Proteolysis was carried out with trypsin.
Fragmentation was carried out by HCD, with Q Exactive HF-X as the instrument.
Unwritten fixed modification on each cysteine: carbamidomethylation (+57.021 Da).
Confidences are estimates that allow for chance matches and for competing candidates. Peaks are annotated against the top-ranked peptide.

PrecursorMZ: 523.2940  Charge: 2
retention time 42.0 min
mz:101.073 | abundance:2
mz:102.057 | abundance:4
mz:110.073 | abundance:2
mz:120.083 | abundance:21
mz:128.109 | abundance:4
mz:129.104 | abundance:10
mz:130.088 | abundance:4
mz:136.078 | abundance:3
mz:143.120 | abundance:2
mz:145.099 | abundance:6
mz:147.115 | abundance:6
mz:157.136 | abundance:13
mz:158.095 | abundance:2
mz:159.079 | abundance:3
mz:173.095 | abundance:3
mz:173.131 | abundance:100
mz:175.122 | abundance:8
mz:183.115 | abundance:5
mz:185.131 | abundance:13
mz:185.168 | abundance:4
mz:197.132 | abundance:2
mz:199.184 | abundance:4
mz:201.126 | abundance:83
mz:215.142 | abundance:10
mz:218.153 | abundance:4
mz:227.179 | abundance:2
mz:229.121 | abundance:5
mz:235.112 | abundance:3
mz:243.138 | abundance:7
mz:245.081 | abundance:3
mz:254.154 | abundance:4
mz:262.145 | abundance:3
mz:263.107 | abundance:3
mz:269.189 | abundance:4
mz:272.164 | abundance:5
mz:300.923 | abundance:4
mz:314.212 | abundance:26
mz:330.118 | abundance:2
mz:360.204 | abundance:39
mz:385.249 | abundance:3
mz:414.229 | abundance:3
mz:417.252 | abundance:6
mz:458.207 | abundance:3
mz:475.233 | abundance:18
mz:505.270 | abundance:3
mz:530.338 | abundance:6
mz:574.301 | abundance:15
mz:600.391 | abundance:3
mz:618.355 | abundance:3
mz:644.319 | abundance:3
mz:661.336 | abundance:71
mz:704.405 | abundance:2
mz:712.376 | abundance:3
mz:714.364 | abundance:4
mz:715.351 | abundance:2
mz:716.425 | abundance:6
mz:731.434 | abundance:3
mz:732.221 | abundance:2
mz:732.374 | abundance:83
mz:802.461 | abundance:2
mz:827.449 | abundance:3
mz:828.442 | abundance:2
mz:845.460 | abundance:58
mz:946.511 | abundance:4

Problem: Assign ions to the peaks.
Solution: y1 at 175.122, y3 at 360.204, y4 at 475.233, y5 at 574.301, y6 at 661.336, y7 at 732.374, y8 at 845.460, b2 at 201.126, b3 at 314.212, b4 at 385.249, y1-NH3 at 158.095, y4-NH3 at 458.207, y7-H2O at 714.364, y7-NH3 at 715.351, y8-H2O at 827.449, y8-H2O++ at 414.229, b2-H2O at 183.115, a2 at 173.131, int. LA-CO at 157.136, int. AS at 159.079, int. LA at 185.131, int. LL-CO at 199.184, int. LL at 227.179, int. LAS-H2O at 254.154, int. LAS at 272.164, immonium Q at 101.073

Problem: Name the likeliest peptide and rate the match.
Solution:
  SLLASVDGQR (very strong, 99%)